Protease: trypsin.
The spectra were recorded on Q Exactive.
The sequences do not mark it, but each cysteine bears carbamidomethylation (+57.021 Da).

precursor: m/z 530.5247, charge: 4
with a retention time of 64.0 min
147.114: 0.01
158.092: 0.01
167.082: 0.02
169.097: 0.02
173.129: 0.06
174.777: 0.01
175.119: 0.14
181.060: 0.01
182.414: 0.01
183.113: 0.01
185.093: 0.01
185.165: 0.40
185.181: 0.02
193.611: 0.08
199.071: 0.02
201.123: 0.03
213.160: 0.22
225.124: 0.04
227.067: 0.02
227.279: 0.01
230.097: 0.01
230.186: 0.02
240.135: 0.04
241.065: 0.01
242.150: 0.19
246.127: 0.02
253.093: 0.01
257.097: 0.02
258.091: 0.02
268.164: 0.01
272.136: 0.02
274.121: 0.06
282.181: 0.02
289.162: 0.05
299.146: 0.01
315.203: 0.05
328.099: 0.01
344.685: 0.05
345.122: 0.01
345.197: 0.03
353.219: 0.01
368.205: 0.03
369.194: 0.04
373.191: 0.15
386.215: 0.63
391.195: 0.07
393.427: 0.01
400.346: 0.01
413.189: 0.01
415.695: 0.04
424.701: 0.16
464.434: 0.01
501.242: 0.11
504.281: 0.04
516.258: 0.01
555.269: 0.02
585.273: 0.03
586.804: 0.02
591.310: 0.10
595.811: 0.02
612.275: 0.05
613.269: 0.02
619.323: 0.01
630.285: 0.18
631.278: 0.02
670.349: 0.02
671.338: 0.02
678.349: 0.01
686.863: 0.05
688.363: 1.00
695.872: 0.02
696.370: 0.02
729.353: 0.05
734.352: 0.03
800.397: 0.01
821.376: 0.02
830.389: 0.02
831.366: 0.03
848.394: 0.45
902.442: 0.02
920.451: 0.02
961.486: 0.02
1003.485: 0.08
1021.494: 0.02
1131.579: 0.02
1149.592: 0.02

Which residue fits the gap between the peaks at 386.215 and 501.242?
Delta = 115.027; match: aspartate (D) (residue mass 115.027).

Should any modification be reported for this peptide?
No, there is none to report.

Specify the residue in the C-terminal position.
Arginine, i.e. R.

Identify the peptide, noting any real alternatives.
LQKPAVVDHDSVTVEDPNR
Confidence in the match: 99%

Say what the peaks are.
y1-NH3 158.092, y1 175.119, y3(2+) 193.611, b2-NH3 225.124, b2 242.150, int. PAV 268.164, y2-NH3 272.136, y2 289.162, b3-NH3 353.219, y3-H2O 368.205, y3 386.215, y4 501.242, b11-H2O(2+) 586.804, b11(2+) 595.811, y5-H2O 612.275, int. PAVVDH 619.323, y5 630.285, b13-H2O(2+) 686.863, b13(2+) 695.872, b13(2+) 13C 696.370, y6 729.353

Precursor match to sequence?
The m/z should be 530.5249 in theory, so the error is -0.4 ppm.

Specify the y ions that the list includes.
y1, y2, y3, y4, y5 and y6.

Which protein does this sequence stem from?
Uncharacterized protein (LtaPh_1507700, A0A640KDV4, Leishmania tarentolae), residues 132 to 150.